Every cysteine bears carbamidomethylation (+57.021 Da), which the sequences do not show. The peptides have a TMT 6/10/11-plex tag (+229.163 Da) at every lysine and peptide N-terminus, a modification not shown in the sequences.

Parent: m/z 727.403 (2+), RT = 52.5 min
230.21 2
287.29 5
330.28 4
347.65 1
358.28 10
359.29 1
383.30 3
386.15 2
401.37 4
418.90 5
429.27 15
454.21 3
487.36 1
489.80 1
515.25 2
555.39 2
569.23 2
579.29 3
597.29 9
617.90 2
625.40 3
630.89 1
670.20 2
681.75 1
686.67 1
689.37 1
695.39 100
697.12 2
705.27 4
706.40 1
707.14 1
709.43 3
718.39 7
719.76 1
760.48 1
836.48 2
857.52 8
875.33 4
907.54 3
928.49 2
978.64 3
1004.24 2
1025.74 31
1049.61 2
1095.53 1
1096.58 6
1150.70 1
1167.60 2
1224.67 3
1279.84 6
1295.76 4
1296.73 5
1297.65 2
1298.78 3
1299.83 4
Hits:
#1 GAAPAPAAAAATER (confidence 99%)
Mods: only the fixed ones
Formula: C59[13C]4H105N18[15N]O20
Share of listed intensity explained: 38%
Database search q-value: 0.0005
Termini: one end was not made by the enzyme
Order taken from the database: G1-A2, P4-A5, P6-A8, T12-E13
Peak assignments:
a2: 330.28
b2: 358.28
b2 iso1: 359.29
a3: 401.37
b3: 429.27
b5-H2O: 579.29
b5: 597.29
precursor-H2O 2+: 718.39
b8: 836.48
y9: 857.52
b9: 907.54
b10: 978.64
y11: 1025.74
b11: 1049.61
y12: 1096.58
b13: 1279.84

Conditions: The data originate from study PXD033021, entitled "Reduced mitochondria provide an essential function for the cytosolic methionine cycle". Organism of origin: Paratrimastix pyriformis. Experimental condition: material: cells; tmt channels: differential centrifugation subcellular fractions (LOPIT). Enzyme: trypsin. Spectra were recorded on Orbitrap Fusion using CID fragmentation. MS2 resolution: low (0.5 m/z tolerance).